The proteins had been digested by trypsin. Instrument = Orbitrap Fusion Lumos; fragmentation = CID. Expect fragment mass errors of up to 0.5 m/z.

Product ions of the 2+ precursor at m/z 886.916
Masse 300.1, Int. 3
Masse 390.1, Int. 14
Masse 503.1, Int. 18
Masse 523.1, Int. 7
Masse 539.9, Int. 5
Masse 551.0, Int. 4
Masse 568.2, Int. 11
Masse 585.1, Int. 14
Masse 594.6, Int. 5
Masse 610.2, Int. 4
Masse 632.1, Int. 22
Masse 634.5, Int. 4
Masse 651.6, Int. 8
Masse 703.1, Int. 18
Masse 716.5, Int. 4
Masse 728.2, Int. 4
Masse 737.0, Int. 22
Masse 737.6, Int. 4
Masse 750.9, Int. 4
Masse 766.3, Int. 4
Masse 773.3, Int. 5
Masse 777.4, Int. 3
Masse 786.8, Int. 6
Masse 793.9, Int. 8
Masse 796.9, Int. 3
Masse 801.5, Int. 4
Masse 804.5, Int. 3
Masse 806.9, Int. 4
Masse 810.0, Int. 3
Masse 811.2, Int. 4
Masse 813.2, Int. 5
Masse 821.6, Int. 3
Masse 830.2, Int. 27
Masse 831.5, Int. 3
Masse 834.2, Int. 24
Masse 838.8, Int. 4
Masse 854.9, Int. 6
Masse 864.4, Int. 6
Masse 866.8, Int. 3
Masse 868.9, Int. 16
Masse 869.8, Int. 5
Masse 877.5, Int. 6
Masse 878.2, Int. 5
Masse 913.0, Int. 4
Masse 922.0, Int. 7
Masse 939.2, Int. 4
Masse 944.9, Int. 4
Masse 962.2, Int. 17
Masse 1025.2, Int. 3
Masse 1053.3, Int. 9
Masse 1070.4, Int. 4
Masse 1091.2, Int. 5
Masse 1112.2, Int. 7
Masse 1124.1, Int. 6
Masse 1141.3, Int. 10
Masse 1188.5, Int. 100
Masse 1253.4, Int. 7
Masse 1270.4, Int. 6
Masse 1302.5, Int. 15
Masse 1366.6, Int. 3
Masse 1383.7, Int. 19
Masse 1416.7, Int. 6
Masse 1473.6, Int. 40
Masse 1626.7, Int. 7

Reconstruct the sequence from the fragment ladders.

The neutral mass calculated from the precursor m/z 886.916 and charge 2+ is 1771.817 Da.

The y-ion series, read from the C-terminus, with a start of 19.018 (water plus a proton):
y ion 390.1: +371.1 = an unread stretch
y ion 503.1: +113.0 = L/I
y ion 632.1: +129.0 = E
y ion 703.1: +71.0 = A
y ion 834.2: +131.1 = M
y ion 962.2: +128.0 = K/Q
y ion 1091.2: +129.0 = E
y ion 1188.5: +97.3 = P
y ion 1302.5: +114.0 = N
y ion 1416.7: +114.2 = N
y ion 1473.6: +56.9 = G
Delta (MH+ - last y): 299.2 = tentatively A + C(+125.05), or L/I + W, order unknown

Series: b; read from: N-terminus; start: a proton (1.007):
b2 300.1: +299.1 = tentatively A + C(+125.05), or L/I + W, order unknown
b ion 585.1: +285.0 = tentatively C(+125.05) + G, or E + R, or V + W, order unknown
b ion 811.2: +226.1 = tentatively E + P, or L/I + L/I, order unknown
b ion 939.2: +128.0 = K/Q
b ion 1070.4: +131.2 = M
b ion 1141.3: +70.9 = A
b ion 1270.4: +129.1 = E
b ion 1383.7: +113.3 = L/I
b ion 1626.7: +243.0 = tentatively D + K/Q, or E + N, or G + W, or R + S, order unknown
Taking water and the last b ion from MH+ leaves 128.1 = K/Q

That gives [299.1]GNNPE(K/Q)MAEL[243.0](K/Q); these steps do not settle the rest. Leu and Ile weigh the same, so both are written L.

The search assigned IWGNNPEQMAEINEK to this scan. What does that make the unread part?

299.1: IW, 299.163 by calculation
243.0: NE, 243.086 by calculation
Peptide mass: 1771.820 Da (calculated).

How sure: almost certain
Marked peaks: y10 1188.5 | y13 1473.6 | y14++ 830.2 | y7 834.2 | y5 632.1 | y13++ 737.0 | b12 1383.7 | y4 503.1 | y6 703.1 | y8 962.2 | y11 1302.5 | y3 390.1 | b5 585.1 | b5-NH3 568.2 | b10 1141.3 | b9-NH3 1053.3 | y11++ 651.6 | b11-NH3 1253.4 | b14 1626.7 | b11 1270.4 | y12 1416.7 | y9 1091.2 | y10++ 594.6 | b9 1070.4 | b8 939.2 | b7 811.2 | b2 300.1 | b12-NH3 1366.6